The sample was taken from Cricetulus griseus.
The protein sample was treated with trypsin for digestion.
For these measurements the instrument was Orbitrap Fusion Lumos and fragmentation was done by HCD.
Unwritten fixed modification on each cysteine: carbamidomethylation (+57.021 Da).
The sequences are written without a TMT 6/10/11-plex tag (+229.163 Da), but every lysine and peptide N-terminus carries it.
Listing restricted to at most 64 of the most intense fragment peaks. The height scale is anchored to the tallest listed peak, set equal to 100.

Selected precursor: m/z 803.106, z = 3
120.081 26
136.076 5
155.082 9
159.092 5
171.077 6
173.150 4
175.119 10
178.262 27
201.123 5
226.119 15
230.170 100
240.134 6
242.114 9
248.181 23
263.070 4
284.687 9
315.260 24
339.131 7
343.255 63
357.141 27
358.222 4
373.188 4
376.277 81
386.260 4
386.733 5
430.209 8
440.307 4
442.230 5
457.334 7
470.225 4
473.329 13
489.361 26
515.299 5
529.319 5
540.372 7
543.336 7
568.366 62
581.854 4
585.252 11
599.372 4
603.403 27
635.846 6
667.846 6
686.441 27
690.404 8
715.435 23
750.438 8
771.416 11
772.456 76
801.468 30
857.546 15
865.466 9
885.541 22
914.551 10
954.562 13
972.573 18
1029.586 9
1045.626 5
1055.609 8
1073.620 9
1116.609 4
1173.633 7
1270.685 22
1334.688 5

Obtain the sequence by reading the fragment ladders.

At charge 3+, a precursor m/z of 803.106 gives a neutral mass of 2406.296 Da.

y ions: C-terminus first, starting mass water plus a proton (19.018):
y1 376.277: +357.259 = K(+229.16)
y2 489.361: +113.084 = L/I
y3 603.403: +114.042 = N
y4 750.438: +147.035 = M(+15.99)
y5 865.466: +115.028 = D
y(n) 1334.688: +469.222 = an open gap
From the end of the y ladder to the whole peptide (MH+): 1072.62 = an open gap

The b series goes from the N-terminus, and its starting value is a proton (1.007):
b1 343.255: +342.248 = L/I with the terminal +229.16
b2 440.307: +97.052 = P
b3 568.366: +128.059 = Q
b4 715.435: +147.069 = F
b5 772.456: +57.021 = G
b6 885.541: +113.085 = L/I
b7 972.573: +87.032 = S
b8 1073.620: +101.047 = T

Result: LPQFGLST[469.222]DM(+15.99)NLK, incomplete where a mass is shown. Read L as L or I.

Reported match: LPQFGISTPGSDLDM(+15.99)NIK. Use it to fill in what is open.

- PGSDL: calculated 469.217, observed 469.222
Peptide mass: 2406.287 Da (calculated).

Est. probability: 99%
Ion assignments:
intact tag: 230.170
y1: 376.277
b5: 772.456
b1: 343.255
b3: 568.366
y5-CH4SO: 801.468
y4-CH4SO: 686.441
PGSD internal: 357.141
y3: 603.403
imm. F: 120.081
y2: 489.361
a1: 315.260
b4: 715.435
y10-CH4SO: 1270.685
b6: 885.541
b7: 972.573
a6: 857.546
PQ internal: 226.119
b7-H2O: 954.562
PGSDLD internal: 585.252
y6-CH4SO: 914.551
PG internal: 155.082
y5: 865.466
PGS internal: 242.114
y7-CH4SO: 1029.586
b8: 1073.620
b8-H2O: 1055.609
PQFG internal: 430.209
y4: 750.438
a3: 540.372
y9-CH4SO: 1173.633
y10-CH4SO++: 635.846
y10++: 667.846
IS internal: 201.123
y10: 1334.688
a8: 1045.626
y8-CH4SO: 1116.609
b2: 440.307
PGSDL internal: 470.225
DM(+15.99) internal: 263.070
PQF internal: 373.188